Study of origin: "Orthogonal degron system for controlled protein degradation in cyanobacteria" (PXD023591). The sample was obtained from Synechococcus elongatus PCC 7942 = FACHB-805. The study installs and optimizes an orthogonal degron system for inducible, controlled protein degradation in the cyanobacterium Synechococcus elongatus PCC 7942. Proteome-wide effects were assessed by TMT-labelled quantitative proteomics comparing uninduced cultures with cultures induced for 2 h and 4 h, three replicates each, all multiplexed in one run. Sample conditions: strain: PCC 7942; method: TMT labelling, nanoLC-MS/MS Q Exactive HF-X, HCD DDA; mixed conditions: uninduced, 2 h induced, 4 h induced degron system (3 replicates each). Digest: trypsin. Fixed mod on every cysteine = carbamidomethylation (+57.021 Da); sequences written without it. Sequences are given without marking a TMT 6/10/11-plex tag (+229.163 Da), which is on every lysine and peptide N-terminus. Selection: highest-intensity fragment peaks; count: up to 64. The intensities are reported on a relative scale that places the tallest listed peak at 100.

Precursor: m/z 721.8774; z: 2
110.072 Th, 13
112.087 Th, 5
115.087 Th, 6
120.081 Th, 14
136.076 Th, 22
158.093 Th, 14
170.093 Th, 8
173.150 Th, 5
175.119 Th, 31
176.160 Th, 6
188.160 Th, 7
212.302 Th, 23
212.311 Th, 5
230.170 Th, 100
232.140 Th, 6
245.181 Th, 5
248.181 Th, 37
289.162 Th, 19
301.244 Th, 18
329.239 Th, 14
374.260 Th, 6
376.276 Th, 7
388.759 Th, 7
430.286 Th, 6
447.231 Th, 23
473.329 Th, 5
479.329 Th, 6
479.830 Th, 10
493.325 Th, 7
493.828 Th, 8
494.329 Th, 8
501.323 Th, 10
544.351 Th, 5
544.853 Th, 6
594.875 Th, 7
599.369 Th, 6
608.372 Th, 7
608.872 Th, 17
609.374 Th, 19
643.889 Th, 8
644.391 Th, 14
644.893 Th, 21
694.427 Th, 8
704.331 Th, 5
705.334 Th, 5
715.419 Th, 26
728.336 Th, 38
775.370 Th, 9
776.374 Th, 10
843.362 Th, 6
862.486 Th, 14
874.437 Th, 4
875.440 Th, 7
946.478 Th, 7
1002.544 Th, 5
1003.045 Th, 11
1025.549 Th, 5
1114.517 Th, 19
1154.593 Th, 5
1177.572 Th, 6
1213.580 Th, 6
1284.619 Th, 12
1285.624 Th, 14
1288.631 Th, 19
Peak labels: imm. R-NH3 (112.087), imm. F (120.081), imm. Y (136.076), y1-NH3 (158.093), y1 (175.119), whole tag (230.170), y2 (232.140), y3 (289.162), a1 (301.244), b1 (329.239), b2 (430.286), a3 (473.329), b3 (501.323), b5 (715.419), y6 (728.336), y7 (843.362), b6 (862.486), b7 (1025.549), y10 (1114.517), b8 (1154.593)
Top candidate: VTAVDFYEGGR (confidence 0.99)
Modifications: only the fixed ones | Monoisotopic mass: 1441.7404 Da | Mass error: -0.1 ppm | Explained intensity: 46% | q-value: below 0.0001
Likely interfering peptide: SKTPLTEAVAAADSQGR (3+), giving y4 (447.231), y7 (704.331), y8 (775.370), y9 (874.437)